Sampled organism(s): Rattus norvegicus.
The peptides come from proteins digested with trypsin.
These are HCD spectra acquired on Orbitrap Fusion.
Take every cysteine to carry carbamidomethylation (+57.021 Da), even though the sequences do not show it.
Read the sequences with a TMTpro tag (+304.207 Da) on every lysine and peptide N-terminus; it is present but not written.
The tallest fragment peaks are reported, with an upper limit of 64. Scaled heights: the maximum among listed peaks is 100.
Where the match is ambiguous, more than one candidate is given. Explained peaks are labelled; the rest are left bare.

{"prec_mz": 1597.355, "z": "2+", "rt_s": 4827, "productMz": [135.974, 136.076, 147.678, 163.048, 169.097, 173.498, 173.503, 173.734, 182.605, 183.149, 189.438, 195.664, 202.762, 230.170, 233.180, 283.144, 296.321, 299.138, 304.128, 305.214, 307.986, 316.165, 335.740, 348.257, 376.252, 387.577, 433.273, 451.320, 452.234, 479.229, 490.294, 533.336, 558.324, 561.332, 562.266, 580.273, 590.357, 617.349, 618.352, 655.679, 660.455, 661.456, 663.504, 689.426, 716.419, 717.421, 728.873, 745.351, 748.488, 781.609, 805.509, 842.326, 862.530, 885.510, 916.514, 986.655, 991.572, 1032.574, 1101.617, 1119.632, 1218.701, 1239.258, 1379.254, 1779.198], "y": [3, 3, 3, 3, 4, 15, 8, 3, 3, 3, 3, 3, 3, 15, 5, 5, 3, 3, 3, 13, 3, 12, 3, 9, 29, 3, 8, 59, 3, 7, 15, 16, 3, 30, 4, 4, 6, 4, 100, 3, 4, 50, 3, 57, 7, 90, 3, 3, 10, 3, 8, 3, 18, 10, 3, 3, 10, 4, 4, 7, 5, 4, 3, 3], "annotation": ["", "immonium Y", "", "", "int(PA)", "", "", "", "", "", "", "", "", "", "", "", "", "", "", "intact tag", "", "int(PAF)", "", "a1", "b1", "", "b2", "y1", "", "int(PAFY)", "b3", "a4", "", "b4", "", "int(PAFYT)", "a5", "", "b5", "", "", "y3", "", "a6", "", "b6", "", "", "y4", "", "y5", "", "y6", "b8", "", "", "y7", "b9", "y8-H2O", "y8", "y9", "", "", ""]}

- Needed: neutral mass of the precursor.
  Evaluating 2 × (m/z − 1.00728) gives 3192.695 Da.

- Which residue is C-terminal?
  Lysine, K.

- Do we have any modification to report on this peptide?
  No, nothing to report.

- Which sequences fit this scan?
  AGGAGVPAFYTSTGYGTLVQEGGSPIK
Confidence in the match: almost certain
Lower-ranked matches: none

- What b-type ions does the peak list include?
  b1, b2, b3, b4, b5, b6, b8 and b9.